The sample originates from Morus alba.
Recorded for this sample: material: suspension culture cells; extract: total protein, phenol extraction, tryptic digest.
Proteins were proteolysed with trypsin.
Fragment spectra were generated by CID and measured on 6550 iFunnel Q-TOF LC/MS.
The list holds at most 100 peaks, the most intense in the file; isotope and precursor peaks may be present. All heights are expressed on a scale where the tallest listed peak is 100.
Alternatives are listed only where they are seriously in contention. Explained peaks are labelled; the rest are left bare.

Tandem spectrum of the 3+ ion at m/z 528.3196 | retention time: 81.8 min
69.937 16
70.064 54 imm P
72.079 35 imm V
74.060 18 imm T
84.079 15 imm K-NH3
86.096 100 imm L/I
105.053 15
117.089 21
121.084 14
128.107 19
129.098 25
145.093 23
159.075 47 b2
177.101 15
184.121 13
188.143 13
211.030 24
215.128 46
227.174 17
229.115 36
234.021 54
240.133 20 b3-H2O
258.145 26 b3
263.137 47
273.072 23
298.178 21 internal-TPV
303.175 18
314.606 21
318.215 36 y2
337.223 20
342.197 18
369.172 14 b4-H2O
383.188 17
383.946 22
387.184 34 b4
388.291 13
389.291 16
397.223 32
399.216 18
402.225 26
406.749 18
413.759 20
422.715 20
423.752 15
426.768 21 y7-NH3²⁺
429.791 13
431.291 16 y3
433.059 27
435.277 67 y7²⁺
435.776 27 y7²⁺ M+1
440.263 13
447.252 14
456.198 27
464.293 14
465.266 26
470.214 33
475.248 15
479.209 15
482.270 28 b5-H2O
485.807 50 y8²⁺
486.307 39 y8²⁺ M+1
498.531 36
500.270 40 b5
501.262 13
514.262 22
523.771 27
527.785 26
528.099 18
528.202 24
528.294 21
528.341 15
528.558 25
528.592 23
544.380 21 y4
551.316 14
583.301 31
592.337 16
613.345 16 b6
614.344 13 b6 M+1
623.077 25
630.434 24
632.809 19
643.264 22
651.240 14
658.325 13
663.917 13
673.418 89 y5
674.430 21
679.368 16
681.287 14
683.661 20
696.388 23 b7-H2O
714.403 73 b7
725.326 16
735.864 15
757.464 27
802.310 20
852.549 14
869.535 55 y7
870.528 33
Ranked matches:
  GTVEIITPVELIKK(carb): 55%
  GTVEIITPVELIK(carb)K: 35%
From protein: 60S acidic ribosomal protein P0 (L484_026391, W9R644)
Residues: 153-166